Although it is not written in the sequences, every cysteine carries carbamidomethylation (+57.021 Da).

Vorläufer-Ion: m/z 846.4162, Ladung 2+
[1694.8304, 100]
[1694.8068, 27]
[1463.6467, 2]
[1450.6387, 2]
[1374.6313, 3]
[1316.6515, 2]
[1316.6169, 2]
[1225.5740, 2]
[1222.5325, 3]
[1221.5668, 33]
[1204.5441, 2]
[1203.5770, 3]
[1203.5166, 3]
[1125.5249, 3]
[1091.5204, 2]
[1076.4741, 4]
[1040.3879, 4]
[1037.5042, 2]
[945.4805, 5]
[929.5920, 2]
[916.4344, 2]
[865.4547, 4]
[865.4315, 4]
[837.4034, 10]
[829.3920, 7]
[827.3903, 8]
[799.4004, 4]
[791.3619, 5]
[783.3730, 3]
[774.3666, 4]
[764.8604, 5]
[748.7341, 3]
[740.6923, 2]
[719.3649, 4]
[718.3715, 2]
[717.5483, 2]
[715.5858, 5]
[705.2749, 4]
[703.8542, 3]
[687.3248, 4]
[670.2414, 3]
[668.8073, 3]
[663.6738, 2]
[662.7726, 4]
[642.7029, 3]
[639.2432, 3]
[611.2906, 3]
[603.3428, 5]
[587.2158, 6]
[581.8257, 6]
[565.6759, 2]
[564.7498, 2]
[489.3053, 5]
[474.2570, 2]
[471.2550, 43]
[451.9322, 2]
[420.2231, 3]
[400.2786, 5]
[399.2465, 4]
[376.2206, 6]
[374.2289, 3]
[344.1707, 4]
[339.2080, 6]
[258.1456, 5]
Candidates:
- KLNDPSGDFDNLGATK: firm, 99%
Mods: none; Chemical formula: C72H114N20O27; Monoisotopic mass: 1690.8162 Da; Error: +1.0 ppm; Bonds covered: 10 of 15; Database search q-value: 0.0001; From protein: TonB-dependent receptor (CCNA_01859, A0A0H3C8C8); Residues: 515-530; Species: Caulobacter vibrioides; Observed mass: 1690.818 Da; Residues the ladder does not order: K1-L2, P5-S6, G7-D8, A14-K16
Peak assignments:
* 339.2080 = b3-NH3+
* 376.2206 = y4+
* 471.2550 = b4+
* 489.3053 = y5+
* 603.3428 = y6+
* 611.2906 = y12++
* 668.8073 = y13++
* 687.3248 = b13++
* 718.3715 = y7+
* 764.8604 = b15-NH3++
* 827.3903 = b8+
* 837.4034 = p-H2O++
* 865.4315 = y8+
* 1037.5042 = y10+
* 1203.5166 = b11+
* 1203.5770 = y12-H2O+
* 1204.5441 = y12-NH3+
* 1221.5668 = y12+
* 1316.6169 = b12+
* 1450.6387 = y14+

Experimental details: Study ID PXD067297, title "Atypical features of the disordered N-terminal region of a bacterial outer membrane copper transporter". The sample derives from Caulobacter vibrioides NA1000. Experimental condition: strain: NA1000; medium: PYE. The protease used was trypsin. Mass spectrometer: timsTOF Pro.